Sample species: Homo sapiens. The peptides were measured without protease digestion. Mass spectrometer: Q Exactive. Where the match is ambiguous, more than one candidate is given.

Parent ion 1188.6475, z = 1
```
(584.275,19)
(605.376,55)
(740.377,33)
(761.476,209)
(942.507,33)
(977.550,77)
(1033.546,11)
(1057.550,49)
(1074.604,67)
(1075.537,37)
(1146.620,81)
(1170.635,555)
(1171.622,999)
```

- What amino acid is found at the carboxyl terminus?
  Leucine or isoleucine (L/I).

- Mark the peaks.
  y5 (605.376), y6 +R (761.476), y8 +SE (977.550), y9 +P (1074.604), b5 (584.275), b6 +R (740.377), b9 +FGI (1057.550), p-H2O (1170.635), p-NH3 (1171.622)

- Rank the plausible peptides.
  NPSERRFGIL
Estimated confidence: almost certain